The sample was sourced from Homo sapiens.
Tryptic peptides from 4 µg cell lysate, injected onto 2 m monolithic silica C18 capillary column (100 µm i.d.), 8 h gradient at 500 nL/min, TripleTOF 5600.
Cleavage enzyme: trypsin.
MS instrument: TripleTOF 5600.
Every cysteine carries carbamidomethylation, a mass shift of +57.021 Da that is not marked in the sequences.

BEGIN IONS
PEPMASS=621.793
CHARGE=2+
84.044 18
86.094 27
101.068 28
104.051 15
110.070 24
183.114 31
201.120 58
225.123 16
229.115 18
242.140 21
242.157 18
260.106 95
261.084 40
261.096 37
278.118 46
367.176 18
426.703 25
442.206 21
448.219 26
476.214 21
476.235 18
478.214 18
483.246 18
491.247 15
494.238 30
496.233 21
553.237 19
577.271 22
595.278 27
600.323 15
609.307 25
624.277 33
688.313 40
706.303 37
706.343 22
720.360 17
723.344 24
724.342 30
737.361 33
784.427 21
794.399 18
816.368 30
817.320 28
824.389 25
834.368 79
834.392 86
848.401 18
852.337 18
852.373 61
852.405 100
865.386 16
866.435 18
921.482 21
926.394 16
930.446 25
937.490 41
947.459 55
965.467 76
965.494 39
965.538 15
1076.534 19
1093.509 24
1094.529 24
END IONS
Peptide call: SLM[Oxidation]ASLTNM[Oxidation]SR
Estimated probability: 99%
Mods: oxidation on M3 and oxidation on M9 | Elemental formula: C48H87N15O19S2 | Monoisotopic mass: 1241.5744 Da | Matched intensity: 9% | Cleavages seen: 5 of 10 | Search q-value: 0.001 | Protein match: Delayed-rectifier potassium channel regulatory subunit KCNS2 (KCNS2, Q9ULS6) | Location: 454-464 | Residues whose order the peaks leave open: S1-M3, N8-R11
Marked peaks: y5 = 624.28, y6 +L = 737.36, y7 +S = 824.39, y8²⁺ +A = 448.22, b7 = 720.36, b2-H2O = 183.11, imm M = 104.05